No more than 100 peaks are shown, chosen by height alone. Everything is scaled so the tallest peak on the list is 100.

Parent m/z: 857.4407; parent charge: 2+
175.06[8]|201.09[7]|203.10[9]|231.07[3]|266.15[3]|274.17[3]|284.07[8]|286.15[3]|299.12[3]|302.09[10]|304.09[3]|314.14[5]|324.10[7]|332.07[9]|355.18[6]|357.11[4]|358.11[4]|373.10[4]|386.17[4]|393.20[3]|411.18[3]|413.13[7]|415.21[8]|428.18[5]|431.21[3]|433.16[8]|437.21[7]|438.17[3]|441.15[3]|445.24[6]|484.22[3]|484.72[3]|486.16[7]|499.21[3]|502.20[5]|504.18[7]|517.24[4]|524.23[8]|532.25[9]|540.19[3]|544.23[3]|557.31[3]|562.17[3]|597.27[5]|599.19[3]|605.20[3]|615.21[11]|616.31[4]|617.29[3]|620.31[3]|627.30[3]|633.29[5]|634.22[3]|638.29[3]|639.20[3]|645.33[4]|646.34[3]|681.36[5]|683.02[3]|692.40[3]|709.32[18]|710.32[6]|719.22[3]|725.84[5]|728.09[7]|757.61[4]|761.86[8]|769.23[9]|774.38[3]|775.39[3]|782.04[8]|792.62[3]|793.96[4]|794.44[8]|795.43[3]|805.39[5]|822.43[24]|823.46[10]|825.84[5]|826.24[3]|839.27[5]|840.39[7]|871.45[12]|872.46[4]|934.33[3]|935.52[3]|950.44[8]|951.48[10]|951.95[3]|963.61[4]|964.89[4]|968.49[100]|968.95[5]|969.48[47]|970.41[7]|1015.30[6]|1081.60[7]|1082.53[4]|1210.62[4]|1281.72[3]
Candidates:
1. MAETAEIPPELSNAIK, probability 99%
Modified residues: none | Precursor error: +0.8 ppm | Bonds covered: 11 of 15 | Protein: Caffeoyl-CoA O-methyltransferase (Tery_2976, Q110E0) | Species: Trichodesmium erythraeum | Observed mass: 1712.867 Da | Residues whose order the peaks leave open: M1-A2, N13-K16
Peak identities: y9 968.49, y8 871.45, b6-H2O 615.21, y9-NH3 951.48, y5 532.25, b3 332.07, b2 203.10, b4 433.16, y9-H2O 950.44, a2 175.06, b4-H2O 415.21, y10 1081.60, b5 504.18, b5-H2O 486.16, y4 445.24, b6 633.29, y4-NH3 428.18, y10 M+1 1082.53, y8 M+1 872.46, y11 1210.62, y6 645.33, b6-H2O M+1 616.31, a3 304.09, y12 1281.72, a6 605.20, y6-H2O 627.30, y7 774.38

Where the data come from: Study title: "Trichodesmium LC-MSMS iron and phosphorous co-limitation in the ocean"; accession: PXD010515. Origin (species): Trichodesmium erythraeum IMS101. Digestion of the proteins employed trypsin. Acquisition instrument: Orbitrap Fusion. Fragment tolerance: 0.5 m/z.